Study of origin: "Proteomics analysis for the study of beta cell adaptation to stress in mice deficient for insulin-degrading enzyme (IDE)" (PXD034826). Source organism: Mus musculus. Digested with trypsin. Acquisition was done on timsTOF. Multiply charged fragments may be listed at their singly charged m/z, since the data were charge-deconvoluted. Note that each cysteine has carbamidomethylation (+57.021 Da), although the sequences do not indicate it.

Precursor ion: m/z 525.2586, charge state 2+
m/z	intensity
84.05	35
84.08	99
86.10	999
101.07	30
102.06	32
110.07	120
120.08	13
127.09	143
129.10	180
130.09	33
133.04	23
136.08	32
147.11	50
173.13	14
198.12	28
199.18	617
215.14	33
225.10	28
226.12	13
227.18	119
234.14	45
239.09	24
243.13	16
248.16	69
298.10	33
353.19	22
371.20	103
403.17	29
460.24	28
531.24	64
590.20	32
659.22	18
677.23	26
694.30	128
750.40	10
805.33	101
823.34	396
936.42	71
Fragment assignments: y1 +K = 147.11, y2 +S = 234.14, y3 +H = 371.20, y4 +C = 531.24, y5 +Y = 694.30, y6 +E = 823.34, y7 +I = 936.42, b2 +LI = 227.18, y1-H2O = 129.10, y1-NH3 = 130.09, y3-H2O = 353.19, y6-H2O = 805.33, y6-H2O++ = 403.17, a2 = 199.18, internal-IE-CO = 215.14, internal-HS = 225.10, internal-IE = 243.13, internal-CH = 298.10, internal-EYCH = 590.20, Imm-E-H2O = 84.05, Imm-K-NH3 = 84.08, Imm-L/I = 86.10, Imm-E = 102.06, Imm-H = 110.07, Imm-C(cam) = 133.04, Imm-Y = 136.08
Rank 1: LIEYCHSK
Estimated probability: 0.99
Formula: C46H72N12O14S
Precursor mass error: +1.4 ppm
Taxon: Mus musculus
Observed mass: 1048.503 Da
Order not shown by the fragments: none